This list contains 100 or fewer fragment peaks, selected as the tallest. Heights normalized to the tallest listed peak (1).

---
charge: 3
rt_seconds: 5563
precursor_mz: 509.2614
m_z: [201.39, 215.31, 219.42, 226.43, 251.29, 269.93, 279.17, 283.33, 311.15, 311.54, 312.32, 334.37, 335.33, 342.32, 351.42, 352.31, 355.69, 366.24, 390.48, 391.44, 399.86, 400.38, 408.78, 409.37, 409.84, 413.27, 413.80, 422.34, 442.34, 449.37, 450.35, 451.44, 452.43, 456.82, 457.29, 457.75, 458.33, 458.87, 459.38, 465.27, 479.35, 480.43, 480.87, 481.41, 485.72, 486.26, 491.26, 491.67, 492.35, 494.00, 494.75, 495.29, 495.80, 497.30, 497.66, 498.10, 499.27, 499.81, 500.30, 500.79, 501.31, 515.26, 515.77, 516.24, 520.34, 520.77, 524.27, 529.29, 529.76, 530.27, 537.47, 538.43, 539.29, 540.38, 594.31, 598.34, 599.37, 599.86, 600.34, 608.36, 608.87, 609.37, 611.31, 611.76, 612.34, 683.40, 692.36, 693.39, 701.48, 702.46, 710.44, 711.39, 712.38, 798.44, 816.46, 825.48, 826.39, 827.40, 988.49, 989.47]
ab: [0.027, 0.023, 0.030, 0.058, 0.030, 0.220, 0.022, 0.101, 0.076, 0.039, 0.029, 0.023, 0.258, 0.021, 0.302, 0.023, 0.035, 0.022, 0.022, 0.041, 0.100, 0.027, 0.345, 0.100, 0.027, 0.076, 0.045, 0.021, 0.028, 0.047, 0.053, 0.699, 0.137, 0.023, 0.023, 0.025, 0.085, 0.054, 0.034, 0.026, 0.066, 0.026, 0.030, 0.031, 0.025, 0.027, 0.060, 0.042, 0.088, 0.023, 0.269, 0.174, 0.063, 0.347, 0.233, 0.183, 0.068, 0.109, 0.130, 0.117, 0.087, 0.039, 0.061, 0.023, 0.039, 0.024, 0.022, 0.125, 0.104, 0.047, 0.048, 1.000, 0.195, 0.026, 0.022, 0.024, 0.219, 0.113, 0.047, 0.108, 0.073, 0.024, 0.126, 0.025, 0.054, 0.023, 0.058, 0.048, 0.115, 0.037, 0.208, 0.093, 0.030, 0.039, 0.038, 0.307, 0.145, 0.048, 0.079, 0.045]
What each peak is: y1 +K[iTRAQ8plex] at 451.44, y2 +S at 538.43, y2(2+) at 269.93, y3 +Y at 701.48, y3(2+) at 351.42, y4 +D at 816.46, y4(2+) at 408.78, y5(2+) +V at 458.33, y8(2+) +SVN at 608.36, b2 +FY at 311.15, b4 +SV at 497.30, b5 +N at 611.31, b6 +V at 710.44, b7 +D at 825.48, b8 +Y at 988.49, b8(2+) at 494.75, y8-H2O(2+) at 599.37, b4-H2O at 479.35, b9-H2O(2+) at 529.29, y1 M+1 at 452.43, b4-H2O M+1 at 480.43, y2 M+1 at 539.29, y3 M+1 at 702.46, b6 M+1 at 711.39, b7 M+1 at 826.39, b8 M+1 at 989.47
Assignment: FYSVNVDYSK[iTRAQ8plex]
Probability: 0.99
Modified residues: an iTRAQ 8-plex tag on K10; Formula: C64[13C]7H104N15[15N]O21; Calculated mass: 1524.7767 Da; Bond coverage: 7 of 9; Protein match: Cytochrome c oxidase subunit NDUFA4 (Ndufa4, Q62425); Protein positions: 65-74; Taxon: Mus musculus; Residues whose order the peaks leave open: F1-Y2, S3-V4

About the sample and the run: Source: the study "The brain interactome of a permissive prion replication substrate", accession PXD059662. The sample material stems from Mus musculus. The proteins were cleaved with trypsin. Spectra were acquired by CID fragmentation; the instrument was Orbitrap Fusion. Low-resolution MS/MS; allow 0.5 m/z on fragment masses.